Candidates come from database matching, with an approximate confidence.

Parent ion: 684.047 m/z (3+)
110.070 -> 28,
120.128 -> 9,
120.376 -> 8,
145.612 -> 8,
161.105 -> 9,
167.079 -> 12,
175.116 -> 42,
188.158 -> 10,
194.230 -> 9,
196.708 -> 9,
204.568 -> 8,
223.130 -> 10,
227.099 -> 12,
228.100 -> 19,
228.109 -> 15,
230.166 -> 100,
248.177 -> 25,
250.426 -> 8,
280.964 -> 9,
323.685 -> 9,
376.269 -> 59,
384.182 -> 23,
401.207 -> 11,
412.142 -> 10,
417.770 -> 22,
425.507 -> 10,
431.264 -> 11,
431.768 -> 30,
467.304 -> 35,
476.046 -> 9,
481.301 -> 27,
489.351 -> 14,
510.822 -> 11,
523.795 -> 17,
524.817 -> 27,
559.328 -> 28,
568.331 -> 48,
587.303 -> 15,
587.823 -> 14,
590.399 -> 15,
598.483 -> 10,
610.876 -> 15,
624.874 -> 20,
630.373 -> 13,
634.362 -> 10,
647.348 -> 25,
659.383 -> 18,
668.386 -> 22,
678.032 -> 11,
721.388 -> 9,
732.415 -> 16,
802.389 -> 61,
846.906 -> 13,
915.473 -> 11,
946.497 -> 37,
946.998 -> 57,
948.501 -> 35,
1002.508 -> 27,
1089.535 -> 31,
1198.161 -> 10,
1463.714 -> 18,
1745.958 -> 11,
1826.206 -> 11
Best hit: (+229.16)-K(+229.16)TSSVSSISQVSPER
Estimated confidence: 99%
Competing matches: none in contention
Calculated monoisotopic mass: 2049.1472 Da; Intensity explained: 45%; Cleavages seen: 10 of 14; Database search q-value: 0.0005; From protein: Phosphatidylinositol 4-kinase alpha (Pi4ka, E9Q3L2); Location: 257-271; Taxon: Mus musculus; Neutral mass: 2049.119 Da
Assignments: 175.116: y1; 401.207: y3; 587.303: y5; 802.389: y7; 915.473: y8; 1002.508: y9; 1089.535: y10; 1463.714: y14; 431.768: b4(2+); 481.301: b5(2+); 524.817: b6(2+); 568.331: b7(2+); 624.874: b8(2+); 668.386: b9(2+); 732.415: b10(2+); 384.182: y3-NH3; 559.328: b7-H2O(2+); 659.383: b9-H2O(2+); 230.166: cleaved tag

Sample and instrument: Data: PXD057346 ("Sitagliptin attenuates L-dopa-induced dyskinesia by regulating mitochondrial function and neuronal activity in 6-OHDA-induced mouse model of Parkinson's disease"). Organism of origin: Mus musculus. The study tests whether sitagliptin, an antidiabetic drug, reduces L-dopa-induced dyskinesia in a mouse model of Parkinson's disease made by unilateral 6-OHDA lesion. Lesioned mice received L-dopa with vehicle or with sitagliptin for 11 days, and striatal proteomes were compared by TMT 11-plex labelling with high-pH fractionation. The sample: run type: fraction series; material: striatum; mixed conditions: vehicle + L-dopa and sitagliptin + L-dopa; fraction: fraction 01. Enzymatic digestion was performed using trypsin. Data were collected with HCD fragmentation on Orbitrap Exploris 240.